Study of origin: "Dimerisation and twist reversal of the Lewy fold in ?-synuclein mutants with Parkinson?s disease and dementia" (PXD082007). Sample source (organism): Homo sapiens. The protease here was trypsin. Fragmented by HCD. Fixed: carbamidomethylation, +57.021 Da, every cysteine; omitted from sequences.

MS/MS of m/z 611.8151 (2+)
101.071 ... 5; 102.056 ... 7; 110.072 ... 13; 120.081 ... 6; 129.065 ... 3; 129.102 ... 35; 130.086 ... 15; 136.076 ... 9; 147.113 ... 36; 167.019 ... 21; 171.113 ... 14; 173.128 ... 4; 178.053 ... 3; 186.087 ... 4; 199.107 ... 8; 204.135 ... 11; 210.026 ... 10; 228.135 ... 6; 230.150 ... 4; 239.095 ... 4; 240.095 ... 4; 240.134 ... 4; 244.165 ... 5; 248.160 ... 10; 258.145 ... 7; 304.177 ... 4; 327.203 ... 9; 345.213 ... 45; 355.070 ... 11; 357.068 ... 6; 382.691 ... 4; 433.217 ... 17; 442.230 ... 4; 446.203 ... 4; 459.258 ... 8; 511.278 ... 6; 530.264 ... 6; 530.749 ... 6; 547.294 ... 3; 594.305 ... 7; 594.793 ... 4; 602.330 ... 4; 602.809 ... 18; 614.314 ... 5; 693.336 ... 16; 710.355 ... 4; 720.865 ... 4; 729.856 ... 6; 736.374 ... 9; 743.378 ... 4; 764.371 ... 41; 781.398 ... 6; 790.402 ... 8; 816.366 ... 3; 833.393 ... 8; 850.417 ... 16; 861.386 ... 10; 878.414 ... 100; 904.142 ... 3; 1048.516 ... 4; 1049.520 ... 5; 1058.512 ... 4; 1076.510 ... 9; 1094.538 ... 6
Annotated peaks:
878.414: b7
345.213: y3
764.371: b6
147.113: y1
129.102: y1-H2O
602.809: p-H2O++
433.217: b3
693.336: b5
850.417: a7
130.086: y1-NH3
171.113: int PT-CO
861.386: b7-NH3
248.160: y2
1076.510: b9
736.374: a6
136.076: immonium Y
327.203: y3-H2O
790.402: y7
199.107: int PT
459.258: y4
102.056: immonium E
120.081: immonium F
530.264: b4
1049.520: y9-H2O isotope
1048.516: y9-H2O
186.087: int AN
446.203: int PYAN
230.150: y2-H2O
1058.512: b9-H2O
382.691: b6++
304.177: b2
442.230: y4-NH3
Ranked matches: {"RFEPYANPTK": 0.99}
Molecular formula: C56H83N15O16
Calculated mass: 1221.6142 Da
Precursor mass error: +1.2 ppm
Intensity explained: 71%
Bonds covered: 8 of 9
Protein: Heterogeneous nuclear ribonucleoprotein M (HNRNPM, P52272)
Species: Homo sapiens
Measured neutral mass: 1221.616 Da